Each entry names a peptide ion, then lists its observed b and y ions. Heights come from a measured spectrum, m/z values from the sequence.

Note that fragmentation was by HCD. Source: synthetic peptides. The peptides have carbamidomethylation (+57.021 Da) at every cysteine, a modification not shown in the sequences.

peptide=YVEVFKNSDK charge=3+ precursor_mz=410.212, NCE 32
147.11 41 y1
262.14 17 y2
263.14 24 b2
296.16 7 y5(2+)
349.17 25 y3
369.69 37 y6(2+)
392.18 13 b3
419.23 31 y7(2+)
440.73 1 b7(2+)
463.21 81 y4
483.75 28 y8(2+)
484.25 12 b8(2+)
491.25 2 b4
533.28 23 y9(2+)
591.31 59 y5
738.38 100 y6
837.45 45 y7
966.49 14 y8
967.49 6 b8

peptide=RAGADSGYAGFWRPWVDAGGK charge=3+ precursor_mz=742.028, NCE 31
147.11 35 y1
204.13 29 y2
261.16 40 y3
332.19 92 y4
425.20 4 b9(2+)
447.22 20 y5
453.71 4 b10(2+)
471.23 28 b5
615.28 17 b7
688.35 8 y12(2+)
698.33 26 b13(2+)
732.37 7 y7
778.35 12 b8
829.42 19 y8
839.90 9 b15(2+)
877.43 20 y16(2+)
889.43 13 b16(2+)
906.41 8 b10
946.95 100 b17(2+)
982.46 15 b18(2+)
985.52 7 y9
1010.97 21 b19(2+)
1039.48 26 b20(2+)

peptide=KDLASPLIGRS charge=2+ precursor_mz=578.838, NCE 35
244.13 34 b2
262.15 2 y2
319.17 15 y3
321.70 4 y6(2+)
357.21 16 b3
365.22 2 y7(2+)
428.25 12 b4
432.26 9 y4
515.28 9 b5
526.32 3 b10(2+)
545.34 7 y5
612.34 1 b6
642.39 100 y6
725.42 3 b7
729.43 77 y7
800.46 66 y8
838.50 1 b8
895.52 3 b9
913.55 53 y9
1028.57 61 y10

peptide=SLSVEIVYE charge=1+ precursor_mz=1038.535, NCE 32
201.12 49 b2
288.16 59 b3
311.12 52 y2
387.22 28 b4
516.27 100 b5
629.35 33 b6
728.42 22 b7

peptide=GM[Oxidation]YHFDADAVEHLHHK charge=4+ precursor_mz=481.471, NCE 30
147.11 100 y1
205.06 15 b2
284.17 56 y2
336.19 38 y5(2+)
421.23 46 y3
450.25 23 y7(2+)
485.76 98 y8(2+)
505.19 12 b4
519.25 40 y13(3+)
534.31 37 y4
543.28 93 y9(2+)
573.61 66 y14(3+)
578.80 73 y10(2+)
636.31 69 y11(2+)
671.37 49 y5
709.84 63 y12(2+)
800.42 43 y6
899.48 11 y7

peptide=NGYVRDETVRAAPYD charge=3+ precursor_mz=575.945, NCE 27
134.04 42 y1
297.11 11 y2
394.16 9 y3
631.32 6 b11(2+)
666.84 100 b12(2+)
696.35 13 y12(2+)
777.88 10 y13(2+)
796.89 77 b14(2+)
806.39 14 y14(2+)

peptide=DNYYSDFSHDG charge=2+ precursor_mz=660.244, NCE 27
230.08 99 b2
328.13 21 y3
393.14 35 b3
415.16 17 y4
545.71 4 y9(2+)
556.20 5 b4
562.23 16 y5
643.24 2 b5
677.25 20 y6
764.28 100 y7
927.35 84 y8
1090.41 39 y9